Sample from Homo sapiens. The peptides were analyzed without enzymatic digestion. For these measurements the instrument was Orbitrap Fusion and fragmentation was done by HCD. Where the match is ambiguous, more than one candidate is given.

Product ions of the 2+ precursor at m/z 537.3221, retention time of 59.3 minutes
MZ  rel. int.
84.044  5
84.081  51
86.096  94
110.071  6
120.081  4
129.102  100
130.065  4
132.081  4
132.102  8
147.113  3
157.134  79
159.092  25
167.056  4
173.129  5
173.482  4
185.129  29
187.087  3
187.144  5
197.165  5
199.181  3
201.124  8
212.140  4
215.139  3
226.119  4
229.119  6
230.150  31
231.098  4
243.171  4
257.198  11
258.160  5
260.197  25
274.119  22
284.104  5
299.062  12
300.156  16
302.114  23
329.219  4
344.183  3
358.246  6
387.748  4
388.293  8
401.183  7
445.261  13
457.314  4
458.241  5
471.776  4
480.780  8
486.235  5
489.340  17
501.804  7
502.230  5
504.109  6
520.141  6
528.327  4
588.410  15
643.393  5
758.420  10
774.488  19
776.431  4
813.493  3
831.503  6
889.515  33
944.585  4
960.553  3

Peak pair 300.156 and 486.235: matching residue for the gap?
The separation is 186.079, consistent with tryptophan (W) at residue mass 186.079.

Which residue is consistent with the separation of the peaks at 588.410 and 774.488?
They sit 186.078 apart, and that matches tryptophan (W) (residue mass 186.079).

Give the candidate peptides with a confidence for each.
{"ALDWVTKKL": "almost certain, 99%"}

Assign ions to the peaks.
84.081 [immonium K-NH3]; 86.096 [immonium L/I]; 132.102 [y1]; 157.134 [a2]; 159.092 [immonium W]; 173.129 [internal-VT-CO]; 185.129 [b2]; 201.124 [internal-VT]; 212.140 [internal-TK-H2O]; 229.119 [internal-LD]; 230.150 [internal-TK]; 243.171 [y2-NH3]; 257.198 [internal-KK]; 260.197 [y2]; 274.119 [internal-DW-CO]; 300.156 [b3]; 302.114 [internal-DW]; 329.219 [internal-VTK]; 358.246 [internal-TKK]; 387.748 [y6++]; 388.293 [y3]; 401.183 [internal-DWV]; 445.261 [y7++]; 457.314 [internal-VTKK]; 458.241 [a4]; 471.776 [b8++]; 486.235 [b4]; 489.340 [y4]; 501.804 [y8++]; 502.230 [internal-DWVT]; 588.410 [y5]; 774.488 [y6]; 889.515 [y7]